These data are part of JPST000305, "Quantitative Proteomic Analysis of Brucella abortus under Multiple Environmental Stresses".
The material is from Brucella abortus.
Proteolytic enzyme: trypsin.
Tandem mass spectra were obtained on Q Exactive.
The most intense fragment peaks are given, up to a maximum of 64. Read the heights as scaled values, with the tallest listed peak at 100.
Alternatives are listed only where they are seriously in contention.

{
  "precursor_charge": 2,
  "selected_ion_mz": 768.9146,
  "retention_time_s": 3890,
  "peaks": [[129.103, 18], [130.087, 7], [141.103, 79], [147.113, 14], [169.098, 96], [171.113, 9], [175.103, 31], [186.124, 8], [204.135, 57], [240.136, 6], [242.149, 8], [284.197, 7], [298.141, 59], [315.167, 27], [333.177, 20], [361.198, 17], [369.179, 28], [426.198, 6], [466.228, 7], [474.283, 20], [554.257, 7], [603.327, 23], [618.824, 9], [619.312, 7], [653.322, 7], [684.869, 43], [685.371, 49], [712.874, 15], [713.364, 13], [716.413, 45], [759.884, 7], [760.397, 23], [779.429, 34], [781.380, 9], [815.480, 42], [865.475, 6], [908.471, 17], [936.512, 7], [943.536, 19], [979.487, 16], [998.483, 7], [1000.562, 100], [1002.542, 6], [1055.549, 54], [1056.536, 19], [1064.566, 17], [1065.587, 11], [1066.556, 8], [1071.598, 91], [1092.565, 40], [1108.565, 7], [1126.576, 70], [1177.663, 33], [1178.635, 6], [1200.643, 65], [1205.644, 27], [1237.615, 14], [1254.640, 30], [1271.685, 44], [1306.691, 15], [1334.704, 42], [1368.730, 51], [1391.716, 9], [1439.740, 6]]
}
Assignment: PAPAEAGQVLELWR
Estimated confidence: 99%
Calculated monoisotopic mass: 1535.8096 Da
Error: +3.3 ppm
Intensity explained: 56%
Backbone bonds with an ion: 11 of 13
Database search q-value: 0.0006
Protein: Cobaltochelatase subunit CobT (BruAb1_1996, Q57AN6)
Residues: 167-180
Precursor neutral mass: 1535.815 Da
Labelled peaks: 141.10 a2; 169.10 b2; 240.14 int(APA); 298.14 int(PAE); 361.20 y2; 369.18 int(APAE); 426.20 int(PAEAG); 466.23 b5; 474.28 y3; 554.26 int(PAEAGQ); 603.33 y4; 684.87 y12++; 685.37 y12++ 13C; 716.41 y5; 760.40 prec-NH3++; 815.48 y6; 943.54 y7; 1000.56 y8; 1071.60 y9; 1200.64 y10; 1254.64 y11-NH3; 1271.69 y11; 1368.73 y12